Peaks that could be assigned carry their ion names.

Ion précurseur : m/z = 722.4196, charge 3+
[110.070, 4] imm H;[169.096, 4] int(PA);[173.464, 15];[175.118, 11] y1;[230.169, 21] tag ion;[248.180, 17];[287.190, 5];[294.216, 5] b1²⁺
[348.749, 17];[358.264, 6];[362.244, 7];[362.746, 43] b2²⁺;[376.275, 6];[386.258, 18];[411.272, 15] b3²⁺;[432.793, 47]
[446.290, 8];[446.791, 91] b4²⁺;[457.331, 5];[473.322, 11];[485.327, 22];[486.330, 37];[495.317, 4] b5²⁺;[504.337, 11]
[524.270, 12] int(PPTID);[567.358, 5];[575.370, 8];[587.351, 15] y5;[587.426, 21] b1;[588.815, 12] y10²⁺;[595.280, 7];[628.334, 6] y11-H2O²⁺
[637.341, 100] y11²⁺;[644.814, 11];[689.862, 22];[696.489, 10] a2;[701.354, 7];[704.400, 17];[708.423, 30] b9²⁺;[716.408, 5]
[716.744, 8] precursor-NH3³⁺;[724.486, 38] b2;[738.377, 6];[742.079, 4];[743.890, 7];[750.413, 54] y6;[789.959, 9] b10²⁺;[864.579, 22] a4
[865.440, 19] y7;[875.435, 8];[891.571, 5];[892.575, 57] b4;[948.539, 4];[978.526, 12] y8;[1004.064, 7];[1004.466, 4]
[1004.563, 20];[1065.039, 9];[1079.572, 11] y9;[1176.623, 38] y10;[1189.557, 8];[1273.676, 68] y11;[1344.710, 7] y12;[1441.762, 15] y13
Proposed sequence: (+229.16)-K(+229.16)HPAPPTIDYPLTTR
P(correct): 99%
Error: -1.9 ppm
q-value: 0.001
Organism: Chaetomium thermophilum
Termini: one end was not made by the enzyme
Residues the ladder does not order: P11-T14

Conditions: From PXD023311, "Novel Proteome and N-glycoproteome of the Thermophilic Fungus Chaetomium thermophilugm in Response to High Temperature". Origin (species): Thermochaetoides thermophila. The sample: strain: CGMCC 3.17990; material: mycelium; medium: CCM medium; time: 3 days growth; temperature: 30, 50 and 55 °C mixed in one TMT set; fraction: 2. Digestion of the proteins employed trypsin. The measurements used Q Exactive Plus as the mass spectrometer and HCD for fragmentation.